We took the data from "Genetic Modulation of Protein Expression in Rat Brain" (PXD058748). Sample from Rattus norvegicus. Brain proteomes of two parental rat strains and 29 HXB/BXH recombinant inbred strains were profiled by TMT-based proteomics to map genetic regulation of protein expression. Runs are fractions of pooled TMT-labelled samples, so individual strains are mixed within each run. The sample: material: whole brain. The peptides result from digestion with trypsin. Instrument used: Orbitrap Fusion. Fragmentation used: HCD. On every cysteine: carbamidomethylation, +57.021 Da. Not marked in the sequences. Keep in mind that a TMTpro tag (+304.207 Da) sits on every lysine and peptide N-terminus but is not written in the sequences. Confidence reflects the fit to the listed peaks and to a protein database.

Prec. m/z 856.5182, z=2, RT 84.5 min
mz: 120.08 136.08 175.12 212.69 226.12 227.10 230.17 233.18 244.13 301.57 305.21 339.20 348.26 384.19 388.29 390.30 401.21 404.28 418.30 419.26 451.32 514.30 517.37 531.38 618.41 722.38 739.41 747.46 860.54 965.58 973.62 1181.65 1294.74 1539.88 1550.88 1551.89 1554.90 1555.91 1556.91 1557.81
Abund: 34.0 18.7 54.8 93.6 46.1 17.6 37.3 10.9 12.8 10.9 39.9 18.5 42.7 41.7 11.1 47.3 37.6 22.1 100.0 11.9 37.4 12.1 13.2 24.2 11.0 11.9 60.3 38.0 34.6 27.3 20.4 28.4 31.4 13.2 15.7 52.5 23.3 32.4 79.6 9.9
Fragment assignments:
- y1 +R, 175.12
- y3 +PE, 401.21
- y4 +I, 514.30
- y6 +PQ, 739.41
- y8 +LL, 965.58
- y10 +SE, 1181.65
- y11 +I, 1294.74
- b1 +L, 418.30
- b2 +I, 531.38
- b3 +S, 618.41
- b4 +E, 747.46
- b5 +L, 860.54
- b6 +L, 973.62
- y3-NH3, 384.19
- y6-NH3, 722.38
- a1, 390.30
- PQ internal, 226.12
- PE internal, 227.10
- LPQ internal, 339.20
- whole tag, 305.21
Best hit: LISELLPQIPER (confidence 0.99)
Mods: only the fixed ones
Formula: C72[13C]7H135N17[15N]2O22
Precursor mass error: +0.8 ppm
Backbone bonds with an ion: 9 of 11
Source protein: Sorbin and SH3 domain containing 2 (Sorbs2, A0ABK0LBD9)
Residues: 954-965
Precursor neutral mass: 1711.022 Da